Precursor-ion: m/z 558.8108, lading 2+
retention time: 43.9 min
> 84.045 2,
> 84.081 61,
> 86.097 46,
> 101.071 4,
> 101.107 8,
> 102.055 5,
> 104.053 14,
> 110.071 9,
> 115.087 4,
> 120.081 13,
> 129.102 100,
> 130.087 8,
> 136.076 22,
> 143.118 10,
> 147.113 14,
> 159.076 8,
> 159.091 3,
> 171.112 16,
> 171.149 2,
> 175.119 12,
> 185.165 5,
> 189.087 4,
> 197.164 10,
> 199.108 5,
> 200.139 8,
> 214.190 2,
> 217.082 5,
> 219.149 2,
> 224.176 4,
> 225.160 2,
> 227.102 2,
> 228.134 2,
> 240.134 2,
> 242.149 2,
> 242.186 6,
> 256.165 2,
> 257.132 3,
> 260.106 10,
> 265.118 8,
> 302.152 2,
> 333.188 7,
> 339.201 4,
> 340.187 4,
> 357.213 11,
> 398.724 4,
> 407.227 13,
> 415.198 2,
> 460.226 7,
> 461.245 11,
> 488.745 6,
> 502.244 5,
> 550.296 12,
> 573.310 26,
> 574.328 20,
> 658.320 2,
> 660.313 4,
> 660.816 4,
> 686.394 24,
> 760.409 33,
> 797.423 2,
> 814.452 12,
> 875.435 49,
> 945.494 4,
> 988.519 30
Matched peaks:
ion	m/z
y(1) +R	175.12
y(3) +GT	333.19
y(4) +Q	461.25
y(5) +L	574.33
y(6) +W	760.41
y(7) +D	875.44
y(8) +L	988.52
b(2) +KL	242.19
b(3) +D	357.21
b(2)-H2O	224.18
b(2)-NH3	225.16
b(3)-H2O	339.20
b(3)-NH3	340.19
a(1)	101.11
a(2)	214.19
prec-NH3^2+	550.30
internal LDW	415.20
immonium Q-NH3	84.05
immonium K-NH3	84.08
immonium L/I	86.10
immonium Q	101.07
immonium W	159.09
Leading candidate: KLDWLQGTR
Confidence: near certain, 99%
Modifications: none | Calculated monoisotopic mass: 1115.6087 Da | Bonds covered: 7 of 8 | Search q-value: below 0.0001 | Source protein: Failed axon connections (A0A7M7HDJ2) | Protein positions: 256-264 | Precursor neutral mass: 1115.607 Da | Order not shown by the fragments: G7-T8
Likely interfering peptide: VAMQILNNGR/2 at m/z 558.30, with b(2) 171.11, b(3) 302.15, y(4) 460.23, y(5) 573.31, y(6) 686.39, y(7) 814.45, y(8) 945.49

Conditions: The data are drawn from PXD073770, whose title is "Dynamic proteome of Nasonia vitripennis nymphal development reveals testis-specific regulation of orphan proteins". The analysed material came from Nasonia vitripennis. Digest: trypsin. MS/MS acquired on Q Exactive HF.